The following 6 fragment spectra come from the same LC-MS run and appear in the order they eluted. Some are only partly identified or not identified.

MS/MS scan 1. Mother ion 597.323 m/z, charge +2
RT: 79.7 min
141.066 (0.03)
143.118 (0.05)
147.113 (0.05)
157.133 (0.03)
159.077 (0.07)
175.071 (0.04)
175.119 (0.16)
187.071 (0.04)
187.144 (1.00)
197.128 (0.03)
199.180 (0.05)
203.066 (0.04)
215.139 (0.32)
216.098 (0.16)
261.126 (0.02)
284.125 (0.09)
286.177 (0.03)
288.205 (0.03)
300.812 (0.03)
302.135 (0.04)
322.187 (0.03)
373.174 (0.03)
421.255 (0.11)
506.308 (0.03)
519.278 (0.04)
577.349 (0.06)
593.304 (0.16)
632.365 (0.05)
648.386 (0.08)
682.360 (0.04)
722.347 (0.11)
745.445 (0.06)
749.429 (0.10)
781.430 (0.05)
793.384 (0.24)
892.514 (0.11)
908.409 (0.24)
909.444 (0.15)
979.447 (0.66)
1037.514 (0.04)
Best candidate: DSVFLIKEDK, fairly high, 90%
Molecular formula: C54H88N12O18; Protein's organism: Rattus norvegicus; Order not fixed by the main ion series: D1-S2, K7-D9
Ions assigned:
147.113 → y(1)
175.071 → a(2)
203.066 → b(2)
284.125 → b(3)-H2O
302.135 → b(3)
373.174 → y(3)-H2O
519.278 → y(4)
632.365 → y(5)
745.445 → y(6)
892.514 → y(7)

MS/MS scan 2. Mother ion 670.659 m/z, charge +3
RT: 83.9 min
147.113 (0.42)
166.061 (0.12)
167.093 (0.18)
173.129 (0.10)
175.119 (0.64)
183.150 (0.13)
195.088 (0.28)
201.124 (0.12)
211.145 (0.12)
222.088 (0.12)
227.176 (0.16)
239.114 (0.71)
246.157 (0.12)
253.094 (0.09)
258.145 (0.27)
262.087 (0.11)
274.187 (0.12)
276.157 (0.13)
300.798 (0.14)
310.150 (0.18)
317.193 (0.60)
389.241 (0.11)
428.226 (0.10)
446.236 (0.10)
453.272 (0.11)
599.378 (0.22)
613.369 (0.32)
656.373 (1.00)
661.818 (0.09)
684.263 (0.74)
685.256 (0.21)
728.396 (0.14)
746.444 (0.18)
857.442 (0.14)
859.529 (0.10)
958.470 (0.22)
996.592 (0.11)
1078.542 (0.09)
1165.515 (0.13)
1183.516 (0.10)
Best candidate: THAC[+57.0215]YEHN[+0.9840]HIFPLLEK, medium, 65%; THAC[+57.0215]YEHNHIFPLLEK selected as M+1, very low, 25%
The extra dalton could be deamidation or an isotope peak.
Protein's organism: Rattus norvegicus
Ions assigned (first sequence):
147.113 → y(1)
239.114 → b(2)
258.145 → y(2)-H2O
276.157 → y(2)
310.150 → b(3)
389.241 → y(3)
453.272 → int(PLLE)
599.378 → y(5)
746.444 → y(6)
859.529 → y(7)
996.592 → y(8)

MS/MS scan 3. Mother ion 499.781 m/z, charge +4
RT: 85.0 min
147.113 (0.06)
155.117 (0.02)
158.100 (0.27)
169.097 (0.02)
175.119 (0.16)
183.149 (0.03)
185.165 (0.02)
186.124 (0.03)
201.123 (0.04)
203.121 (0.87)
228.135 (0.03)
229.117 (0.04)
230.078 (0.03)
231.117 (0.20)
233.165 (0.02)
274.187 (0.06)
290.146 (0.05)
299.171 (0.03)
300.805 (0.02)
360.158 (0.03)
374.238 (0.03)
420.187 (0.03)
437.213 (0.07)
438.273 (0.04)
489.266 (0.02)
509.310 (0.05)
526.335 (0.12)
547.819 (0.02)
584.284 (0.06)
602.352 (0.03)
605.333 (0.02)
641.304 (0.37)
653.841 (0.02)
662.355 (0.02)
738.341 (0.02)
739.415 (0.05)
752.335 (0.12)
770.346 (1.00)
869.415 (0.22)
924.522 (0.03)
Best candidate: KVINAFNDGLK[+57.0215]HLDNLK, very low, 35%
Ions assigned:
147.113 → y(1)
374.238 → y(3)
438.273 → b(4)-NH3
489.266 → y(4)
509.310 → b(5)-NH3
526.335 → b(5)
547.819 → y(9)++
602.352 → y(5)
605.333 → y(10)++
653.841 → y(11)-NH3++
662.355 → y(11)++
739.415 → y(6)
924.522 → y(7)

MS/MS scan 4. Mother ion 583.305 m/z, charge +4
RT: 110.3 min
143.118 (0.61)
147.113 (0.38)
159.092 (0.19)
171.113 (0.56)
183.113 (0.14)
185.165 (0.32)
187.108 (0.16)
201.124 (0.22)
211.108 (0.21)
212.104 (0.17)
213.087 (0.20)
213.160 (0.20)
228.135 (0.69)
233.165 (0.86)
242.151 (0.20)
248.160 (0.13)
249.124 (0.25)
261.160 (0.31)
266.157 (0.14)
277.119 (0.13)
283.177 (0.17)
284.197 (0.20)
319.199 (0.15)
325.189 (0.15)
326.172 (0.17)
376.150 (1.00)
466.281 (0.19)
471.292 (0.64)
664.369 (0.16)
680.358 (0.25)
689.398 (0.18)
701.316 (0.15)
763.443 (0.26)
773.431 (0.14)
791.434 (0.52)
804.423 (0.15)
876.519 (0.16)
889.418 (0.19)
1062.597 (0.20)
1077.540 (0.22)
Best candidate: VAGLLVLNYSHDYNHW[+15.9949]LATK, very low, 30%
Ions assigned:
143.118 → a(2)
147.113 → y(1)
159.092 → immonium W
171.113 → b(2)
228.135 → b(3)
242.151 → int(AGL)
248.160 → y(2)
284.197 → int(GLL)
319.199 → y(3)
889.418 → y(14)++

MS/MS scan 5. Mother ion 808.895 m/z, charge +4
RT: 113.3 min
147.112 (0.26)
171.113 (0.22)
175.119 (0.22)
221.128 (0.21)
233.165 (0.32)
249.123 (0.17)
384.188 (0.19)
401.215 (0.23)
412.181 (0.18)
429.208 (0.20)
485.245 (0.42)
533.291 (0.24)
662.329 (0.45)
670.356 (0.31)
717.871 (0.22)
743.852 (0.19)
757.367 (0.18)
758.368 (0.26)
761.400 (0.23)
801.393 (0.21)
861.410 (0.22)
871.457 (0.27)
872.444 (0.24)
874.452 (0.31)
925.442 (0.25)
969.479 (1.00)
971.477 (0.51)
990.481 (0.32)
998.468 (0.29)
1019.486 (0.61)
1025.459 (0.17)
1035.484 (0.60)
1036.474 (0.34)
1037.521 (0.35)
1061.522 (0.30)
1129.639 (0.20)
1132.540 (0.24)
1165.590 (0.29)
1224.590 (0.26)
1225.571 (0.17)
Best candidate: FLSHC[+57.0215]LLVTLAC[+57.0215]HH[+57.0215]PGDFTPAMHASLDK, very low, 20%; FLSHC[+57.0215]LLVTLAC[+57.0215]H[+57.0215]HPGDFTPAMHASLDK, very low, 20%
These differ only in where the modification sits.
Ions assigned (first sequence):
147.112 → y(1)
233.165 → a(2)
485.245 → b(4)
533.291 → y(5)
670.356 → y(6)
743.852 → y(14)++
758.368 → b(6)
801.393 → y(7)
871.457 → b(7)
872.444 → y(8)
969.479 → y(9)
1132.540 → b(19)++

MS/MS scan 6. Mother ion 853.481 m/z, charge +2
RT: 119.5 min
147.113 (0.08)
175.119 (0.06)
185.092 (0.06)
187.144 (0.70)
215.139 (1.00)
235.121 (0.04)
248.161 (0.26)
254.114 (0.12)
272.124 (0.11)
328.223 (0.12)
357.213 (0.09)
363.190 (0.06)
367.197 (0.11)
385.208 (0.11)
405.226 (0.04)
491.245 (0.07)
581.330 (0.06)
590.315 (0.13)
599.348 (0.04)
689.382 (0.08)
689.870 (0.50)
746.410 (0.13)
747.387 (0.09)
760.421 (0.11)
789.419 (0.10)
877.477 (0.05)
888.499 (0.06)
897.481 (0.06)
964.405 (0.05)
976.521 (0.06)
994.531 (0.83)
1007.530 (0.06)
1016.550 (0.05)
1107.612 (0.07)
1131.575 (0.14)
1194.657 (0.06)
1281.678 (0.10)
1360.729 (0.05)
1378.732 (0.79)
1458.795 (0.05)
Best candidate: TLLPSSLPHAVVQDTK, high, 99%
Molecular formula: C76H128N20O24; Order not fixed by the main ion series: T1-L2
Ions assigned:
147.113 → y(1)
185.092 → int(PS)
187.144 → a(2)
215.139 → b(2)
235.121 → int(PH)
248.161 → y(2)
254.114 → int(PSS-H2O)
272.124 → int(PSS)
328.223 → b(3)
363.190 → y(3)
385.208 → int(LPSS)
405.226 → int(PHAV)
491.245 → y(4)
581.330 → b(6)-H2O
590.315 → y(5)
689.382 → y(6)
689.870 → y(13)++
746.410 → y(14)++
760.421 → y(7)
897.481 → y(8)
976.521 → y(9)-H2O
994.531 → y(9)
1107.612 → y(10)
1194.657 → y(11)
1281.678 → y(12)
1360.729 → y(13)-H2O
1378.732 → y(13)
1458.795 → b(14)

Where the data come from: organism=Rattus norvegicus. The sample: strain: Sprague-Dawley; material: liver; treatment: disulfiram; dose: 100 mg/kg body weight; medium: standard diet; time: 12 weeks. The peptides result from digestion with trypsin. The spectra come from Q Exactive, and fragmentation was by HCD.